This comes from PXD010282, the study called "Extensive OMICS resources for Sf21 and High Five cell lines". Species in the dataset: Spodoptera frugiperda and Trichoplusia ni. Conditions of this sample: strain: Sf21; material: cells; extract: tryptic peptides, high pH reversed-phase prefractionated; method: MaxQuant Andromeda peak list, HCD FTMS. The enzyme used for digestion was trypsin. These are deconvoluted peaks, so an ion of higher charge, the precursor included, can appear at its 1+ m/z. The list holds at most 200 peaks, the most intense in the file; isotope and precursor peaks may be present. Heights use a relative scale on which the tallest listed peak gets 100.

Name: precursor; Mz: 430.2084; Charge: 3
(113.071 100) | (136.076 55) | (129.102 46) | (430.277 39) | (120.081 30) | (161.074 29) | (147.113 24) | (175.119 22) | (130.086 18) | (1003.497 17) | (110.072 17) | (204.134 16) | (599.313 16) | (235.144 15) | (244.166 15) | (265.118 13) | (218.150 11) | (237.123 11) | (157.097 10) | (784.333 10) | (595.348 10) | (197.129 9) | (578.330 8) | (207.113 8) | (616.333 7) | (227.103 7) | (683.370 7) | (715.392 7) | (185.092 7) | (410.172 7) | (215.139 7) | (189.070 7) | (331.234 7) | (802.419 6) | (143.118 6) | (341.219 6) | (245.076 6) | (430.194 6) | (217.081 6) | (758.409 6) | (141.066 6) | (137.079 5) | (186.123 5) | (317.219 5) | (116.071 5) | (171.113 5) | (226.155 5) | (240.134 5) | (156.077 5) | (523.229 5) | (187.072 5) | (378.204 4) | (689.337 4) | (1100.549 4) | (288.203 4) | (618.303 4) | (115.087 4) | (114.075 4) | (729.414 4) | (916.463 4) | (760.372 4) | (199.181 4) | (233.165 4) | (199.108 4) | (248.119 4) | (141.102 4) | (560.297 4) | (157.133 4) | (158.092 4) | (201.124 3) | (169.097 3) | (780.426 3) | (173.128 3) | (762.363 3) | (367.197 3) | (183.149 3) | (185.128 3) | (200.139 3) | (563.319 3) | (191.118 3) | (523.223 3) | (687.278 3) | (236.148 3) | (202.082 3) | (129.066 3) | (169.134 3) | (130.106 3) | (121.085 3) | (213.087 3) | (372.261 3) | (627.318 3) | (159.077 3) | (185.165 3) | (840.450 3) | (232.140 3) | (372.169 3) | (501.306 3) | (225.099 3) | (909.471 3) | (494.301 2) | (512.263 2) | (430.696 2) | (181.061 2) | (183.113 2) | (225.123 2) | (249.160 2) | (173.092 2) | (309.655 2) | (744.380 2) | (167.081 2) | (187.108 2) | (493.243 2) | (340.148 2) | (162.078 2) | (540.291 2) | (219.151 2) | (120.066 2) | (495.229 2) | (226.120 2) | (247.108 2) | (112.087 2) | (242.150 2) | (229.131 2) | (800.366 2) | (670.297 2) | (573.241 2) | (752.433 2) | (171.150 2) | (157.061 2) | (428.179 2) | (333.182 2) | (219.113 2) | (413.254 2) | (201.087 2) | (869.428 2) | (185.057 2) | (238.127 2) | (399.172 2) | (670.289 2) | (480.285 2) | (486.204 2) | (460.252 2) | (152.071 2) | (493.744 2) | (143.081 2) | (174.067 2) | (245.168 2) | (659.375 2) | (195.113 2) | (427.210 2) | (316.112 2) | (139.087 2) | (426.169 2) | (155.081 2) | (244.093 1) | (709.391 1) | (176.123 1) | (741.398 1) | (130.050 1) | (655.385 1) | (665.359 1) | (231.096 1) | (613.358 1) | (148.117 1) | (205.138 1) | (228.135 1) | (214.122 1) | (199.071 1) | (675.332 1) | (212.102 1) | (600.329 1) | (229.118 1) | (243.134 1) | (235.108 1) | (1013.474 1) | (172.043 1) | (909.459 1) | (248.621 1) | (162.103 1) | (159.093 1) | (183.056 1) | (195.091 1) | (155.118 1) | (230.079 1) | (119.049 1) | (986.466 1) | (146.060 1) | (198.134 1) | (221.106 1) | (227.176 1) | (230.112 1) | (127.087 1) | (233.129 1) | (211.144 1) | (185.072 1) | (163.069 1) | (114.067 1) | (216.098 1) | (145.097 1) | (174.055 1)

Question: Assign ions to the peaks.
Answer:
| m/z | ion |
|---|---|
| 147.113 | y1 +K |
| 204.134 | y2 +G |
| 317.219 | y3 +L |
| 578.330 | y5 +FN |
| 715.392 | y6 +H |
| 802.419 | y7 +S |
| 916.463 | y8 +N |
| 1003.497 | y9 +S |
| 1100.549 | y10 +P |
| 189.070 | b2 +GM |
| 129.102 | y1-H2O |
| 130.086 | y1-NH3 |
| 186.123 | y2-H2O |
| 187.108 | y2-NH3 |
| 413.254 | y4-H2O |
| 986.466 | y9-NH3 |
| 493.243 | y9-H2O++ |
| 161.074 | a2 |
| 372.169 | internal SHF |
| 512.263 | internal HFNL |
| 523.229 | internal PSNSH |
| 670.297 | internal PSNSHF |
| 110.072 | Imm-H |
| 120.081 | Imm-F |
| 121.085 | Imm-F isotope |
| 130.106 | y1-H2O isotope |
| 148.117 | y1 isotope |
| 162.078 | a2 isotope |
| 205.138 | y2 isotope |
| 493.744 | y9-H2O++ isotope |

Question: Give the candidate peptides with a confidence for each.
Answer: GMPSNSHFNLGK
Reliability: 99%